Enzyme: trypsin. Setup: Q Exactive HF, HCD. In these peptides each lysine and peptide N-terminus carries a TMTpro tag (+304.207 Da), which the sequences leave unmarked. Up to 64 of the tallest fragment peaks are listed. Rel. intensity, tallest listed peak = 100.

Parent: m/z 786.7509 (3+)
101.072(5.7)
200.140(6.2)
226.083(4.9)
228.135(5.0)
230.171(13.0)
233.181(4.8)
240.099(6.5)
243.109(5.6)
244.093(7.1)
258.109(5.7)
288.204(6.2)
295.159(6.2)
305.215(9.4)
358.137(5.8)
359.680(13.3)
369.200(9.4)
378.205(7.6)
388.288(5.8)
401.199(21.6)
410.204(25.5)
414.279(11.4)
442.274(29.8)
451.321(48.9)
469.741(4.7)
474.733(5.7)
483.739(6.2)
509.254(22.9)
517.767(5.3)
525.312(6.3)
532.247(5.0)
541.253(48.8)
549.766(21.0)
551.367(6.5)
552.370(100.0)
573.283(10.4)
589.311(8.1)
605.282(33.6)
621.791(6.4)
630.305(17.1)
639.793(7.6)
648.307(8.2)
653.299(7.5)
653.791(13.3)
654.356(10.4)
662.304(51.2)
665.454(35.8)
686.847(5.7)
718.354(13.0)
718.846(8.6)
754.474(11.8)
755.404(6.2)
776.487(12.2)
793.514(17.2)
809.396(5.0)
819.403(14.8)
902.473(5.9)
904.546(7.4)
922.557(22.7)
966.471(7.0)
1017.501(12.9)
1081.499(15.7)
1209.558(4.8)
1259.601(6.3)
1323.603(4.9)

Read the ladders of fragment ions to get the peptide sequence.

The 3+ precursor at m/z 786.7509 corresponds to a neutral mass of 2357.231 Da.

y series from the C-terminal end, starting value H2O + H+ (19.018):
y1 451.321: +432.303 = K(+304.21)
y2 552.370: +101.049 = T
y3 665.454: +113.084 = L/I
y4 793.514: +128.060 = Q
y5 922.557: +129.043 = E
MH+ minus the last y ion: 1435.68 = a gap that this step does not resolve

b series, N-terminal end first, starting from the mass of a proton (1.007):
b1 442.274: +441.267 = H with the terminal +304.21
b2 589.311: +147.037 = M(+15.99)
b3 718.354: +129.043 = E
b4 819.403: +101.049 = T
b5 966.471: +147.068 = F
b6 1081.499: +115.028 = D
b7 1209.558: +128.059 = Q
b8 1323.603: +114.045 = N

Between the cleavages of b 1323.603 and y 922.557, by the precursor mass: 113.09 = L/I

The matched peptide reads HM(+15.99)ETFDQNIEQITK and has a calculated mass of 2357.218 Da. The masses do not tell L from I, so that choice is not read from the ladders.

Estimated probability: 99%
Fragment assignments: 552.370 y2; 662.304 b8(2+); 451.321 y1; 541.253 b6(2+); 665.454 y3; 605.282 b7(2+); 442.274 b1; 410.204 b4(2+); 922.557 y5; 401.199 b4-18(2+); 793.514 y4; 1081.499 b6; 819.403 b4; 359.680 b3(2+); 653.791 b8-17(2+); 718.354 b3; 1017.501 b6-64; 776.487 y4-17; 414.279 a1; 654.356 b3-64; 305.215 tag ion; 718.846 b9(2+); 589.311 b2; 653.299 b8-18(2+); 904.546 y5-18; 244.093 internal-DQ; 966.471 b5; 240.099 internal-EQ-18; 1259.601 b8-64; 525.312 b2-64; 295.159 b2(2+); 200.140 internal-NI-28; 483.739 b5(2+); 755.404 b4-64; 902.473 b5-64; 358.137 internal-DQN; 474.733 b5-18(2+); 101.072 Q immonium; 258.109 internal-EQ; 243.109 internal-QN; 532.247 b6-18(2+); 228.135 internal-NI; 1323.603 b8; 1209.558 b7